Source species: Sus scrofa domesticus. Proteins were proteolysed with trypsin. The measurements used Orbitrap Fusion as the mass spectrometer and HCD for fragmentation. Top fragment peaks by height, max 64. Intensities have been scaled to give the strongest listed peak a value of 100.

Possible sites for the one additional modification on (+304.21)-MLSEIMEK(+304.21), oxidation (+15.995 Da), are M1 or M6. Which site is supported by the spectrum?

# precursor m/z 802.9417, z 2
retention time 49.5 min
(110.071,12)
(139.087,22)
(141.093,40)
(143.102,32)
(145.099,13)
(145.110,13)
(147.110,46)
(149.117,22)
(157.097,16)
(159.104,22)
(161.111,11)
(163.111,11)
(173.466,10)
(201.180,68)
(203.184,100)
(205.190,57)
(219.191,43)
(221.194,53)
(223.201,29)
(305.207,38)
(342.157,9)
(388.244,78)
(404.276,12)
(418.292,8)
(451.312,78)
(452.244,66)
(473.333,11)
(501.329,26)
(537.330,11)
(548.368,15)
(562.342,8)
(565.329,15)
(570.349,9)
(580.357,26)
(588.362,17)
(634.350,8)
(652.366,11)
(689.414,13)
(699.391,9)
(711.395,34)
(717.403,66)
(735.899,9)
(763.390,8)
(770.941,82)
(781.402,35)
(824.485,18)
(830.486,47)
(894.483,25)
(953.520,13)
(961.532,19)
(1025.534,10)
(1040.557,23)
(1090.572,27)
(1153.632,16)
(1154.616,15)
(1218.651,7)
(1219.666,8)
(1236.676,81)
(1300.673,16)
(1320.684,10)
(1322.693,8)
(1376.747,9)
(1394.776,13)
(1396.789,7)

The site that agrees with b1 at 452.244, y3 at 711.395 and b4 at 781.402 is M1 and not M6. With the modification at M1, the peptide reads (+304.21)-M(+15.99)LSEIMEK(+304.21).

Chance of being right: 99%
Peak labels: 451.312 y1, 452.244 b1, 501.329 b2-CH4SO, 537.330 a2, 562.342 y2-H2O, 565.329 b2, 580.357 y2, 588.362 b3-CH4SO, 634.350 b3-H2O, 652.366 b3, 711.395 y3, 717.403 b4-CH4SO, 763.390 b4-H2O, 770.941 prec-CH4SO++, 781.402 b4, 824.485 y4, 830.486 b5-CH4SO, 894.483 b5, 953.520 y5, 961.532 b6-CH4SO, 1025.534 b6, 1040.557 y6, 1090.572 b7-CH4SO, 1153.632 y7